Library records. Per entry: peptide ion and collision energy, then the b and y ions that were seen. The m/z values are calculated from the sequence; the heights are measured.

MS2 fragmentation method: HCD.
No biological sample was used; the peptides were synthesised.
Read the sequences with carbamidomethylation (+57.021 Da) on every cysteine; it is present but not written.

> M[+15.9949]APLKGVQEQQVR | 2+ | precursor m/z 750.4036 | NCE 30
175.119 8 y1+
219.080 13 b2+
316.133 4 b3+
429.217 3 b4+
530.305 4 y4+
536.299 23 y9++
592.841 9 y10++
641.367 100 y11++
659.347 3 y5+
676.886 9 y12++
787.406 15 y6+
886.474 9 y7+
943.496 88 y8+
1071.591 27 y9+
1184.675 8 y10+
1281.727 27 y11+

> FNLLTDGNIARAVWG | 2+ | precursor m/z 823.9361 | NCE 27
262.119 100 y2+
361.187 2 y3+
375.203 52 b3+
432.224 1 y4+
488.287 9 b4+
588.325 9 y5+
589.334 5 b5+
608.328 9 b11++
636.838 2 y12++
643.846 22 b12++
659.362 14 y6+
693.380 5 y13++
704.361 3 b6+
772.446 7 y7+
786.420 6 b14++
875.426 1 b8+
886.489 3 y8+
943.511 19 y9+
988.510 2 b9+
1058.538 23 y10+
1059.547 7 b10+
1159.585 54 y11+
1215.648 4 b11+
1272.670 23 y12+
1286.685 8 b12+
1385.754 45 y13+
1499.797 1 y14+

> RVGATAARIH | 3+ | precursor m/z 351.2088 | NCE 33
156.077 100 y1+
269.161 14 y2+
313.198 50 b3+
384.235 66 b4+
392.233 25 b8++
425.262 13 y3+
485.283 12 b5+
496.299 41 y4+
567.336 45 y5+
668.384 10 y6+

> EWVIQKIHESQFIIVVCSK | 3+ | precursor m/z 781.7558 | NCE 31
147.113 44 y1+
234.145 21 y2+
316.129 84 b2+
394.175 65 y3+
415.198 40 b3+
493.244 67 y4+
528.282 20 b4+
592.312 62 y5+
625.830 17 b10++
705.396 83 y6+
818.480 45 y7+
844.464 32 y14++
908.493 20 y15++
965.035 58 y16++
965.549 100 y8+
1014.569 44 y17++
1446.741 19 y12+

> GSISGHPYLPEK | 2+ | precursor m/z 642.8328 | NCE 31
145.061 3 b2+
147.113 23 y1+
258.145 10 b3+
276.155 8 y2+
345.177 5 b4+
373.208 100 y3+
373.708 1 y6++
402.198 1 b5+
442.237 8 y7++
456.732 1 b9++
470.748 4 y8++
486.292 13 y4+
505.259 4 b10++
514.264 21 y9++
539.257 43 b6+
570.806 14 y10++
614.322 6 y11++
636.310 3 b7+
649.356 5 y5+
746.408 76 y6+
799.373 14 b8+
883.467 7 y7+
912.457 47 b9+
940.489 16 y8+
1027.521 31 y9+
1138.553 12 b11+
1140.605 3 y10+

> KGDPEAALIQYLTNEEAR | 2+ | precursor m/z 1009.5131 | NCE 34
175.119 33 y1+
186.124 5 b2+
246.156 29 y2+
301.151 100 b3+
375.199 15 y3+
398.203 4 b4+
504.241 7 y4+
527.246 17 b5+
598.283 24 b6+
618.284 12 y5+
669.320 34 b7+
719.332 26 y6+
782.404 31 b8+
832.416 32 y7+
859.441 7 y15++
895.488 16 b9+
995.479 50 y8+
1023.547 7 b10+
1123.538 72 y9+
1236.622 58 y10+
1349.706 35 y11+
1420.743 22 y12+
1491.780 11 y13+
1717.875 2 y15+

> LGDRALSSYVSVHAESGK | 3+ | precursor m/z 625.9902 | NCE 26
147.113 15 y1+
171.113 6 b2+
204.134 6 y2+
291.166 10 y3+
314.656 17 y6++
364.190 6 y7++
407.706 21 y8++
420.209 9 y4+
457.241 16 y9++
482.248 9 b9++
491.246 17 y5+
531.783 5 b10++
538.772 6 y10++
575.299 14 b11++
625.804 100 y12++
628.305 42 y6+
693.362 10 b13++
727.373 14 y7+
728.881 12 b14++
793.402 13 b15++
800.426 15 b8+
814.405 59 y8+
836.918 6 b16++
865.429 14 b17++
881.940 11 y17++
913.474 15 y9+
963.489 36 b9+
1062.558 5 b10+
1248.658 6 b12+

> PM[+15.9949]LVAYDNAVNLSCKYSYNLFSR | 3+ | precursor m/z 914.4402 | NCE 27
175.119 5 y1+
245.095 85 b2+
262.151 3 y2+
358.180 58 b3+
409.219 6 y3+
457.248 41 b4+
522.303 4 y4+
528.285 16 b5+
636.346 6 y5+
669.319 4 y10++
691.348 6 b6+
712.835 9 y11++
769.377 8 y12++
799.410 7 y6+
806.375 7 b7+
826.398 12 y13++
875.933 7 y14++
886.442 25 y7+
911.451 6 y15++
920.418 5 b8+
928.440 2 b16++
968.473 19 y16++
991.455 7 b9+
1025.986 22 y17++
1049.505 25 y8+
1090.524 4 b10+
1107.518 46 y18++
1143.036 100 y19++
1177.600 7 y9+
1192.571 46 y20++
1204.567 5 b11+
1240.585 3 b21++
1249.113 55 y21++
1322.630 4 y22++
1337.631 9 y10+
1424.663 14 y11+
1537.747 8 y12+
1651.790 9 y13+

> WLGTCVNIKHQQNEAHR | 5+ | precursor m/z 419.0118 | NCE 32
156.593 7 y2++
175.119 100 y1+
192.111 3 y3++
300.171 6 b2+
312.178 40 y2+
383.215 48 y3+
420.890 10 y10+++
458.240 16 b4+
458.904 18 y11+++
510.242 60 y8++
512.258 22 y4+
545.271 19 y13+++
574.289 59 y9++
626.300 36 y5+
630.831 28 y10++
687.853 34 y11++
754.359 20 y6+
817.402 9 y13++
882.418 33 y7+
1019.477 18 y8+

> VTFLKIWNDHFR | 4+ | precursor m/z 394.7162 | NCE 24
175.119 4 y1+
201.123 13 b2+
230.127 10 y3++
287.640 5 y4++
322.187 10 y2+
344.662 4 y5++
372.530 4 y8+++
410.224 12 y9+++
437.701 15 y6++
459.246 95 y3+
459.247 95 y10+++
467.915 1 b11+++
492.930 100 y11+++
494.243 31 y7++
558.291 68 y8++
574.273 8 y4+
614.833 82 y9++
874.395 22 y6+
987.480 16 y7+

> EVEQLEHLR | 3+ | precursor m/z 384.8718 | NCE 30
175.119 100 y1+
213.135 26 y3++
229.118 4 b2+
277.656 10 y4++
288.203 48 y2+
334.198 26 y5++
425.262 75 y3+
462.749 4 y7++
512.283 3 y8++
554.305 57 y4+
667.389 47 y5+
795.447 3 y6+

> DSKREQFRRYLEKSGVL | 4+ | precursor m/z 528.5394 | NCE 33
132.102 100 y1+
203.066 2 b2+
231.170 7 y2+
244.135 2 b4++
401.883 2 b9+++
487.262 2 b4+
493.932 1 b11+++
499.284 6 y12+++
536.946 5 b12+++
579.645 6 b13+++
594.332 1 y14+++
602.321 3 b9++
608.655 3 b14+++
616.305 5 b5+
627.662 34 b15+++
632.361 1 y6+
660.685 81 b16+++
804.916 2 b12++
940.990 2 b15++

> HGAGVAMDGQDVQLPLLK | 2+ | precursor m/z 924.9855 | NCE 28
147.113 8 y1+
195.088 22 b2+
260.197 16 y2+
266.125 12 b3+
323.146 7 b4+
373.281 3 y3+
422.215 28 b5+
470.334 100 y4+
493.252 15 b6+
520.217 3 b11++
569.751 9 b12++
583.418 15 y5+
624.292 12 b7+
633.780 10 b13++
690.322 17 b14++
711.476 8 y6+
738.849 8 b15++
739.319 29 b8+
795.391 2 b16++
796.341 3 b9+
810.545 14 y7+
827.945 2 y16++
851.933 3 b17++
856.456 8 y17++
1039.426 19 b11+
1053.630 2 y9+
1110.652 24 y10+
1138.495 12 b12+
1225.679 15 y11+
1266.553 19 b13+
1356.719 13 y12+
1379.637 49 b14+
1427.756 22 y13+
1526.825 1 y14+
1583.846 5 y15+
1589.774 4 b16+
1654.883 4 y16+
1702.858 2 b17+
1711.905 3 y17+